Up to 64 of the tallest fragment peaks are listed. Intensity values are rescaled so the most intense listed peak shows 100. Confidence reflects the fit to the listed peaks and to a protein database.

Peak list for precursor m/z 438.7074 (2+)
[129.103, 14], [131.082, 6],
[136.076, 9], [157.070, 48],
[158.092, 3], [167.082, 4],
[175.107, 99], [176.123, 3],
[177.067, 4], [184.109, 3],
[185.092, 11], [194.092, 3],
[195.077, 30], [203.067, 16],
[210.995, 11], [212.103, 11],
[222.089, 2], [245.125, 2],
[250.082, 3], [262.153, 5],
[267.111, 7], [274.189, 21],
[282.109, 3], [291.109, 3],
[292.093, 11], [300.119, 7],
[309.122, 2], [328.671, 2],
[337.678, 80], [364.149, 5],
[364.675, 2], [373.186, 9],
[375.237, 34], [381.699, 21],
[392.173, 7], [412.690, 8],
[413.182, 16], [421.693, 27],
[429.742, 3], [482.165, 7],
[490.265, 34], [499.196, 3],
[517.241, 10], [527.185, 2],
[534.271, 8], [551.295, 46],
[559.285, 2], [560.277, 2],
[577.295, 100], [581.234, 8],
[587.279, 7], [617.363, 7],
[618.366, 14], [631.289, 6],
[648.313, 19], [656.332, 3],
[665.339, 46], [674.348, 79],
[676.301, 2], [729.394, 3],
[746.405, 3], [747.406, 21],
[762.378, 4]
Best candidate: SDPSDLSR
How sure: 99%
Elemental formula: C34H57N11O16
Theoretical neutral mass: 875.3985 Da
Precursor error: +2.0 ppm
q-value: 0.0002
Organism: Brucella abortus
Precursor neutral mass: 875.400 Da
Stretches of unproven order: S1-D2, S7-R8
Fragment ions: 262.153 is y2, 375.237 is y3, 490.265 is y4, 577.295 is y5, 674.348 is y6, 337.678 is y6++, 203.067 is b2, 300.119 is b3, 158.092 is y1-NH3, 245.125 is y2-NH3, 559.285 is y5-H2O, 560.277 is y5-NH3, 656.332 is y6-H2O, 328.671 is y6-H2O++, 282.109 is b3-H2O

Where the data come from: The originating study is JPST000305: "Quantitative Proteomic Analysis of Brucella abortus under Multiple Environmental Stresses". Taxonomy: Brucella abortus. Conditions of this sample: strain: 104-M; material: cells. The protein sample was treated with trypsin for digestion. Spectra from Q Exactive.